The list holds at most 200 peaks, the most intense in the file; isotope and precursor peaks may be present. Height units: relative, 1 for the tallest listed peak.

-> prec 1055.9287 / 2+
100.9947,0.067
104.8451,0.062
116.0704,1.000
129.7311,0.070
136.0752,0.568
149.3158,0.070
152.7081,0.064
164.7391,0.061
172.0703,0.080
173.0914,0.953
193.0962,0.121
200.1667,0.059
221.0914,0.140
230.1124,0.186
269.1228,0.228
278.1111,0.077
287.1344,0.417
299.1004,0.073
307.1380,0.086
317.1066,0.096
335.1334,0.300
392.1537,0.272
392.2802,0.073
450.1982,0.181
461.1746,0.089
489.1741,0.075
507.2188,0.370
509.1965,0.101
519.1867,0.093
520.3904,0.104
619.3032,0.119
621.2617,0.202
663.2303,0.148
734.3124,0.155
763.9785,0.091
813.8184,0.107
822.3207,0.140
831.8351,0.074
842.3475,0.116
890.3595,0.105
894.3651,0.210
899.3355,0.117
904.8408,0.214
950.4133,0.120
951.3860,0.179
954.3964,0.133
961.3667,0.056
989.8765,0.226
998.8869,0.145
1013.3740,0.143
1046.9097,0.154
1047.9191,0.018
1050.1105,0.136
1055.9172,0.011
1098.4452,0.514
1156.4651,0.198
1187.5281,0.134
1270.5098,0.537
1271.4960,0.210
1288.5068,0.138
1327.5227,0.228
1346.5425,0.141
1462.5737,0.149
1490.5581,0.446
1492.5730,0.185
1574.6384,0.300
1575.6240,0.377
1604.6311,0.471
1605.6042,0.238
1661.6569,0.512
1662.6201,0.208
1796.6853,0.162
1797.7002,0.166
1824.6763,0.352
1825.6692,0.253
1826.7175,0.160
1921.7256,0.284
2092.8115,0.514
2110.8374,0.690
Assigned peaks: [(116.0704, "y1"), (173.0914, "y2"), (2110.8374, "precursor"), (136.0752, "imm. Y"), (1270.5098, "b14"), (1098.4452, "b12"), (1661.6569, "b18"), (1604.6311, "b17"), (287.1344, "y4"), (507.2188, "y6"), (335.1334, "internal-GYN"), (1574.6384, "y17"), (1921.7256, "b21-17"), (392.1537, "internal-GYNG"), (1327.5227, "b15"), (269.1228, "y4-18"), (989.8765, "b22-17(2+)"), (894.3651, "b10"), (621.2617, "y7"), (230.1124, "y3"), (450.1982, "y5"), (951.3860, "b11"), (1046.9097, "precursor-18(2+)"), (663.2303, "b8-18"), (822.3207, "b18-18(2+)"), (221.0914, "internal-GY"), (193.0962, "internal-GY-28"), (317.1066, "b4"), (519.1867, "b6-18"), (172.0703, "internal-NG"), (278.1111, "internal-YN"), (299.1004, "b4-18"), (961.3667, "b21-17(2+)"), (1055.9172, "precursor(2+)")]
Possible identities: {"GGSDGYGSGRGFGDGYNGYGGGP": "confident, 99%"}
Chemical formula: C89H119N27O34; Precursor error: +0.7 ppm; Bonds covered: 14 of 22; Precursor neutral mass: 2109.843 Da

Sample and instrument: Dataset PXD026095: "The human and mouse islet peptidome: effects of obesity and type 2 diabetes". Organisms in this study: Homo sapiens and Mus musculus. Proteolytic digestion was not part of the sample preparation. Measured on Q Exactive.